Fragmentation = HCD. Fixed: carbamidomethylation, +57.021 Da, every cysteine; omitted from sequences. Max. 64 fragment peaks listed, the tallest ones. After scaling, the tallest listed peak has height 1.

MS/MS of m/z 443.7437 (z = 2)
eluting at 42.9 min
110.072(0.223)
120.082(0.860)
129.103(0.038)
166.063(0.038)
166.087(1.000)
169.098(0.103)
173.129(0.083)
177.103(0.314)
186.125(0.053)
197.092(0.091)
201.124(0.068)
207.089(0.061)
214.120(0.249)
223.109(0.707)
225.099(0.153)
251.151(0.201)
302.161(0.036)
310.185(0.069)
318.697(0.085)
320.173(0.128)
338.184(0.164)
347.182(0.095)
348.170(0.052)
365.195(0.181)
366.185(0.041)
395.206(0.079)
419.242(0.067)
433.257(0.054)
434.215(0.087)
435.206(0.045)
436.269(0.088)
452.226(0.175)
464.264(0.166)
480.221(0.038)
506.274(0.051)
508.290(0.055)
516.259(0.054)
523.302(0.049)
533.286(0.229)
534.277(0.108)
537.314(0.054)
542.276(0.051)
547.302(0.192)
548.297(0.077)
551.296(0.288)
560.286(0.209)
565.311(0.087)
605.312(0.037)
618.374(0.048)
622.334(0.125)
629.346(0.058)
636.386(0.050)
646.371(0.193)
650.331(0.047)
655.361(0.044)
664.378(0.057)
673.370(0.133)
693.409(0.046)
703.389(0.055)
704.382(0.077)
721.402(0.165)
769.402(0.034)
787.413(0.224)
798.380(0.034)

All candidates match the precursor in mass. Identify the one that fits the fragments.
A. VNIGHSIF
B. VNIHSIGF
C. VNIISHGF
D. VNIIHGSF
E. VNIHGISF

The peptide is VNIHSIGF (B). Counting the matched b and y ions gives 6 for A, 10 for B, 8 for C, 6 for D and 7 for E.

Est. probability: 0.99
Assignments:
y1 166.087
imm F 120.082
y2 223.109
b5 551.296
b2 214.120
b5-H2O 533.286
y7 787.413
imm H 110.072
y5 560.286
internal IH 251.151
b6-H2O 646.371
internal NIH 365.195
internal NIHS 452.226
b4 464.264
b7 721.402
internal IHS 338.184
internal HS 225.099
y6 673.370
internal IHS-H2O 320.173
b2-NH3 197.092
a4 436.269
internal SI-CO 173.129
internal HSIG 395.206
b7-NH3 704.382
internal SI 201.124
internal HS-H2O 207.089
b6 664.378
b7-H2O 703.389
a2 186.125
y5-H2O 542.276
a6 636.386
a5 523.302
a7 693.409
y6-H2O 655.361
y7-H2O 769.402